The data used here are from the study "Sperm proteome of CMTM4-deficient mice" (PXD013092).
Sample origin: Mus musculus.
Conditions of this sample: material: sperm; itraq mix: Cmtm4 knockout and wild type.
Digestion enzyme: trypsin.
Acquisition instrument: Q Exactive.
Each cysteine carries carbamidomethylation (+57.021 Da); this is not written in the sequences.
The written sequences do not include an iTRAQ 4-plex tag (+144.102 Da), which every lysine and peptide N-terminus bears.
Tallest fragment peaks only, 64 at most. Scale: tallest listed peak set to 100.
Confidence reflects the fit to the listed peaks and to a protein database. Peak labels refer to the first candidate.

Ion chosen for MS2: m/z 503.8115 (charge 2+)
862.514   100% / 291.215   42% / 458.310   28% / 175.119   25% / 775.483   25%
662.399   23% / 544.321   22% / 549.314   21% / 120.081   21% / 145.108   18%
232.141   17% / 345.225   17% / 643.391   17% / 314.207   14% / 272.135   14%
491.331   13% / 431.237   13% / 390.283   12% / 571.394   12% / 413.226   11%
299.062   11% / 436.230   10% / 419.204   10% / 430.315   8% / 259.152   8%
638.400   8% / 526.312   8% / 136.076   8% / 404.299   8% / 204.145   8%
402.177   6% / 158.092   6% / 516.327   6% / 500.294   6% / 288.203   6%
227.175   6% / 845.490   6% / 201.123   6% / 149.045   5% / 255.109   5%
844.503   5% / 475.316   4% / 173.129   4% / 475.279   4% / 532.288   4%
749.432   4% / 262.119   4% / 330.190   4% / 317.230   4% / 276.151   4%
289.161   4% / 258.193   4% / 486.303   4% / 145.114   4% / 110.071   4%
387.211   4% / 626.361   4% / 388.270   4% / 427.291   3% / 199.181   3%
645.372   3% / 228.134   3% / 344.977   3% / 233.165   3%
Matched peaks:
175.119 y1 +R
289.161 y2 +N
436.230 y3 +F
549.314 y4 +L
662.399 y5 +L
775.483 y6 +L
232.141 b1 +S
345.225 b2 +L
458.310 b3 +L
571.394 b4 +L
158.092 y1-NH3
272.135 y2-NH3
419.204 y3-NH3
532.288 y4-NH3
645.372 y5-NH3
204.145 a1
317.230 a2
430.315 a3
120.081 imm. F
145.108 cleaved tag
Putative peptide: SLLLFNR (prob. 99%)
Modifications: only the fixed ones; Molecular formula: C44[13C]3H79N12[15N]O11; Calculated monoisotopic mass: 1005.6093 Da; Precursor mass error: -0.8 ppm; Protein match: Epididymal-specific lipocalin-10 (Lcn10, Q810Z1); Residues: 136-142; Taxon: Mus musculus; Measured neutral mass: 1005.608 Da